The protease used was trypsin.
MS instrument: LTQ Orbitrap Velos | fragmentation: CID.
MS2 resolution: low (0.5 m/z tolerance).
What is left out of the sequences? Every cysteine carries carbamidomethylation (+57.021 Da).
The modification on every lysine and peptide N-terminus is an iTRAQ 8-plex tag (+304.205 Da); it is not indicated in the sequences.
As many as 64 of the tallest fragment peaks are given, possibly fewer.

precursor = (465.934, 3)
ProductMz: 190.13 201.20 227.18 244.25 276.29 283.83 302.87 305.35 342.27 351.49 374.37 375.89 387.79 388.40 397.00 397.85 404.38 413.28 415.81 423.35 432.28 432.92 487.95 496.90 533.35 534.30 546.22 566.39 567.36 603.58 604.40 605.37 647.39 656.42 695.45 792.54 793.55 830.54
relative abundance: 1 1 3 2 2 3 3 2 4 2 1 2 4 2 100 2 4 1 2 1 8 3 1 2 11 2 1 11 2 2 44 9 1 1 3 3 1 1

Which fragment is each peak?
283.83 (y2++); 342.27 (b4-H2O++); 387.79 (y4-H2O++); 397.00 (y4++); 404.38 (b1); 415.81 (b5++); 432.28 (y5++); 533.35 (b2); 534.30 (b2 iso1); 566.39 (y2); 567.36 (y2 iso1); 604.40 (b3); 605.37 (b3 iso1); 695.45 (y3); 792.54 (y4); 793.55 (y4 iso1); 830.54 (b5)

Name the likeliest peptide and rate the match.
VEAPEDK, probability 0.99

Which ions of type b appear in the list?
b1, b2, b3 and b5.

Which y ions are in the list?
y2, y3, y4 and y5.